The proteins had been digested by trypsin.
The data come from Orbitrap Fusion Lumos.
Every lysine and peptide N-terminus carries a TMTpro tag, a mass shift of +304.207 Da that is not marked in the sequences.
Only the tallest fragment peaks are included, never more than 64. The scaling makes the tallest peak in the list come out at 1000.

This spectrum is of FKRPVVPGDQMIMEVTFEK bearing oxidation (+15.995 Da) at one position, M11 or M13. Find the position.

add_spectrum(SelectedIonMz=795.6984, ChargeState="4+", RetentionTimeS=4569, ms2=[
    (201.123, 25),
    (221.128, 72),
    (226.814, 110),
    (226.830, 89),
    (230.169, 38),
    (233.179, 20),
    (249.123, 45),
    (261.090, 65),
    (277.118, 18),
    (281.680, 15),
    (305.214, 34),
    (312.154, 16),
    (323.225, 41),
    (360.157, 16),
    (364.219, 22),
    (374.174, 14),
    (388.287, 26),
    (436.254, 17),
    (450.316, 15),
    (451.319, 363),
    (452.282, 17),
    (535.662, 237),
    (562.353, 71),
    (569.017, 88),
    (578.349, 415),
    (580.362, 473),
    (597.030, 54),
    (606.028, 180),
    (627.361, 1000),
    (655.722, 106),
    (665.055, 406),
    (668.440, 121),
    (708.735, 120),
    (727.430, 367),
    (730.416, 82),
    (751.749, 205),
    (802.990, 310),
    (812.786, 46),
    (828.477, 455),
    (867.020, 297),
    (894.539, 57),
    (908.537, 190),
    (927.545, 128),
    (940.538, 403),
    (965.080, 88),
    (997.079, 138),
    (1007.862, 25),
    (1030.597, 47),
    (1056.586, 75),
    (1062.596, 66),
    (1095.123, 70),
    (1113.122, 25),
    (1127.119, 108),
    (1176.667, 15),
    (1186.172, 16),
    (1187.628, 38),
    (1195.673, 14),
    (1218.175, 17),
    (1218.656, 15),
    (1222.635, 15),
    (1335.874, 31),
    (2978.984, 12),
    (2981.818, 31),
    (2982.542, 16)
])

The modified residue is M11: FKRPVVPGDQM[Oxidation]IMEVTFEK. The ion evidence from b11+++ at 627.361, b12+++ at 665.055 and b11++ at 940.538 matches a modified M11 and not a modification on M13.

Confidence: secure, 99%
What each peak is:
b11+++ 627.361
y2 580.362
y4 828.477
b10+++ 578.349
b12+++ 665.055
b11++ 940.538
y3 727.430
y1 451.319
b9++ 802.990
b10++ 867.020
b9+++ 535.662
b14+++ 751.749
b12++ 997.079
y5 927.545
b6++ 668.440
b13+++ 708.735
b14++ 1127.119
y6 1056.586
internal-TF-CO 221.128
y2-H2O 562.353
b13++ 1062.596
internal-ME 261.090
internal-TF 249.123
y7 1187.628
cleaved tag 305.214
b6 1335.874
internal-VT 201.123
y3++ 364.219
internal-FE 277.118
b16-H2O++ 1218.175
b1 452.282
internal-MEV 360.157
b16-NH3++ 1218.656
y2-H2O++ 281.680
internal-IME 374.174